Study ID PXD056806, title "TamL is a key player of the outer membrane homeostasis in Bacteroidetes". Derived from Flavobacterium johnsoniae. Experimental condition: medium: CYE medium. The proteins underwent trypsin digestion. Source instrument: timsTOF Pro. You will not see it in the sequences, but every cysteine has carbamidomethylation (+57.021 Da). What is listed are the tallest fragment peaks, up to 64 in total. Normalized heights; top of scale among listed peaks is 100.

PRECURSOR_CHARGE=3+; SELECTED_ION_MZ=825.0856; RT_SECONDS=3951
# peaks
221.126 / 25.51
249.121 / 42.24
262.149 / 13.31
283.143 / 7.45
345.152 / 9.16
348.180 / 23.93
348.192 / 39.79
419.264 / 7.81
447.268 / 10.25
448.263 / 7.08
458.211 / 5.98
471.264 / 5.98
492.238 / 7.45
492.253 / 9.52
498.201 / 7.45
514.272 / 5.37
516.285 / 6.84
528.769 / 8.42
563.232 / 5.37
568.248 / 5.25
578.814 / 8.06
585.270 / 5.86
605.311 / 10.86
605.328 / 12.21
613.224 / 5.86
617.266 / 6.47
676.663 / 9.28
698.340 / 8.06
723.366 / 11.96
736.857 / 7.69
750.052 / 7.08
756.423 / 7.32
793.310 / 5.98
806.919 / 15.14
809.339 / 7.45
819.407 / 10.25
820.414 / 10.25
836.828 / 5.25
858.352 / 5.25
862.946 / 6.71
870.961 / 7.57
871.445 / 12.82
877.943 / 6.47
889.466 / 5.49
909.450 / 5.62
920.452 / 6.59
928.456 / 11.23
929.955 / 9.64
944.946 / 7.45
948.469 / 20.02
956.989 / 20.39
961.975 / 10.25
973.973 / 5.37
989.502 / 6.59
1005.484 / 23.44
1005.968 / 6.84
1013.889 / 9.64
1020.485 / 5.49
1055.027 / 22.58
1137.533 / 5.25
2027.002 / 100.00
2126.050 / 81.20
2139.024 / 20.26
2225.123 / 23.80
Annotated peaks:
| m/z | ion |
|---|---|
| 262.149 | y2 |
| 492.238 | y4 |
| 605.328 | y5 |
| 528.769 | y9++ |
| 806.919 | y14++ |
| 870.961 | y15++ |
| 928.456 | y16++ |
| 956.989 | y17++ |
| 2027.002 | y18 |
| 2126.050 | y19 |
| 2225.123 | y20 |
| 249.121 | b2 |
| 348.192 | b3 |
| 447.268 | b4 |
| 948.469 | y17-NH3++ |
| 1005.484 | y18-NH3++ |
| 1055.027 | y19-NH3++ |
| 221.126 | a2 |
| 419.264 | a4 |
| 819.407 | parent-NH3+++ |
Likeliest peptide: TFVVNGDQTNLEVNSIHLTESR (99%)
Modified residues: none | Chemical formula: C105H169N31O38 | Precursor mass error: +4.2 ppm | Intensity explained: 59% | Bonds covered: 11 of 21 | Source protein: Outer membrane protein beta-barrel domain-containing protein (Fjoh_1789, A5FIZ8) | Protein positions: 203-224 | Neutral mass: 2472.235 Da | Order not fixed by the main ion series: T1-F2, T9-V13, N14-H17, T19-E20, S21-R22